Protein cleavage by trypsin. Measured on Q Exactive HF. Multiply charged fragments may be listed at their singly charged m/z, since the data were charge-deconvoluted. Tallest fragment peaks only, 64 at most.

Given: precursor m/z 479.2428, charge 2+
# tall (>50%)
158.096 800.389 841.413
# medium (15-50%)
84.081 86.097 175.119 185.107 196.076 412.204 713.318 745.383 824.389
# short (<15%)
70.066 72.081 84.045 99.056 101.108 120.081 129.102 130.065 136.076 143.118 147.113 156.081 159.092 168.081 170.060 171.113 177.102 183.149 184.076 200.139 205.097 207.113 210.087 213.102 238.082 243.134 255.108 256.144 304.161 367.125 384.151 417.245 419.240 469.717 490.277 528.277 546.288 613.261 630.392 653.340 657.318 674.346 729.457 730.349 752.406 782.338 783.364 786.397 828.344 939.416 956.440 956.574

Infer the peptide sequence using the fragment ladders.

The precursor at m/z 479.2428 with charge 2+ has a neutral mass of 956.471 Da.

Series: y; read from: C-terminus; start: water plus a proton (19.018):
y1 175.119: +156.101 = R
y2 304.161: +129.042 = E
y3 417.245: +113.084 = L/I
y4 546.288: +129.043 = E
y5 674.346: +128.058 = Q
y6 745.383: +71.037 = A
From the last y ion to the intact peptide (MH+): 212.10 = a gap that fits D + P (order open)

b series from the N-terminal end, starting value H+ (1.007):
b? 213.102: +212.095 = a gap that fits D + P (order open)
b? 783.364: +570.262 = unidentified residues
From the final b ion to the full peptide (MH+, water subtracted): 156.10 = R

Partial sequence: [gap 212.095]AQELER. Mass does not tell L from I, so L stands for either.

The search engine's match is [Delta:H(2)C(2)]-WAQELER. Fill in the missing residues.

212.095 Da is [Delta:H(2)C(2)]-W, whose residues add up to 212.095.
Total: 956.472 Da calculated, 956.471 Da from the precursor.

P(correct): 90%
Peaks accounted for:
84.045: imm. E-H2O
86.097: imm. L/I
159.092: imm. W
175.119: y1
185.107: a1
213.102: b1
256.144: a2
304.161: y2
417.245: y3
528.277: y4-H2O
546.288: y4
657.318: y5-NH3
674.346: y5
745.383: y6
783.364: b6